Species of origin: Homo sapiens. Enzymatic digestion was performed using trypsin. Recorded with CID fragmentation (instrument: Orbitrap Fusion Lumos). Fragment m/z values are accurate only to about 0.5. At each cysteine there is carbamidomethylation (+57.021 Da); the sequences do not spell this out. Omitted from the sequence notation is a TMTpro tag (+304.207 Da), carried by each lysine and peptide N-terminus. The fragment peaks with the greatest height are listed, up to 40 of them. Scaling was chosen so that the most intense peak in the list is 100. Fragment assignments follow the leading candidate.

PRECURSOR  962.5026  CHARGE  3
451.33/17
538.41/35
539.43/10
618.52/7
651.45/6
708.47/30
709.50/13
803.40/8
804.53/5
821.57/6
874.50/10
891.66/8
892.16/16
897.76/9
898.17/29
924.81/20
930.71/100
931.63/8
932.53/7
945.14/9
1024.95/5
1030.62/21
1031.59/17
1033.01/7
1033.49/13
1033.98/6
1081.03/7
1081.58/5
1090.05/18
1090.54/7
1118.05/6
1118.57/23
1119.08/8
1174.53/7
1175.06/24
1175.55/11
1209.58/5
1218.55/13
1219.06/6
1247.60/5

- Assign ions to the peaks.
  451.33: y1 +K, 538.41: y2 +S, 651.45: y3 +L, 708.47: y4 +G, 821.57: y5 +L, 618.52: b3 +EAL, 803.40: b5 +GQ, 874.50: b6 +A, 1030.62: b8 +GV, 1118.05: b20++, 1175.06: b21++ +L, 930.71: b16-H2O++, 539.43: y2 13C, 709.50: y4 13C, 1031.59: b8 13C

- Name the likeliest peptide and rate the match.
  EALGQAGVSETDNSSQDALGLSK - 0.99